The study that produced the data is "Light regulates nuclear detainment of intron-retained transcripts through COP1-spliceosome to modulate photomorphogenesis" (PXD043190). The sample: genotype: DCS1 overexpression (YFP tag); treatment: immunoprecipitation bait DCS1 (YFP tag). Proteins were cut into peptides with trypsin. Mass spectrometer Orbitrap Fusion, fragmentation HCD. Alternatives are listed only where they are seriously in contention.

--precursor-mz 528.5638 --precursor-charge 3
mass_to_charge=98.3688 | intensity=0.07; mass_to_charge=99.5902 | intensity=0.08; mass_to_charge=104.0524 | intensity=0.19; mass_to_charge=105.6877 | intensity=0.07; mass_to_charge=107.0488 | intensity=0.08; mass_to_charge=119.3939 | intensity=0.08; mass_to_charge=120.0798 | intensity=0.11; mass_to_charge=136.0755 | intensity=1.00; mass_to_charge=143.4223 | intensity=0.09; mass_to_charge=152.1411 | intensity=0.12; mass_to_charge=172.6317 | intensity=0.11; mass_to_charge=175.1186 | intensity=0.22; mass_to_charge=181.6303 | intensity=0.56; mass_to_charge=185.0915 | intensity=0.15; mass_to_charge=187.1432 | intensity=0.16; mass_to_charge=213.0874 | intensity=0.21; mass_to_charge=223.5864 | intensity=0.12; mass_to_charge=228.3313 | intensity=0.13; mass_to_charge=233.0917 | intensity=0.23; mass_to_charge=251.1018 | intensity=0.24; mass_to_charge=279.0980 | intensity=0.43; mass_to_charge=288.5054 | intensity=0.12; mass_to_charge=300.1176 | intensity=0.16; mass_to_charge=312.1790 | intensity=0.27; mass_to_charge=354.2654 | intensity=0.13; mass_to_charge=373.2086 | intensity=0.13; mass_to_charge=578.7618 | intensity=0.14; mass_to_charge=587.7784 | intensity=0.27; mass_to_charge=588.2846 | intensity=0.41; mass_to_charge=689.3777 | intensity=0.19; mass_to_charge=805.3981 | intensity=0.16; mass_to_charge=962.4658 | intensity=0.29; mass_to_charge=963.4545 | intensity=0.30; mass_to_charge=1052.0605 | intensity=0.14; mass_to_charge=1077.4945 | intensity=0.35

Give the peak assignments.
175.1186 = y1, 312.1790 = y2, 689.3777 = y5, 962.4658 = y8, 1077.4945 = y9, 587.7784 = y10++, 279.0980 = b2, 251.1018 = a2, 185.0915 = int. PD-CO, 213.0874 = int. PD, 300.1176 = int. PDS, 104.0524 = imm M, 136.0755 = imm Y

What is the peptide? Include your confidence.
#1 YDMPDSADTYLHR	99%

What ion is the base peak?
The m/z 136.0755 peak is imm Y, meaning the immonium ion of tyrosine.

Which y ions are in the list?
y1, y2, y5, y8, y9 and y10.

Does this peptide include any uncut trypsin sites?
None were missed.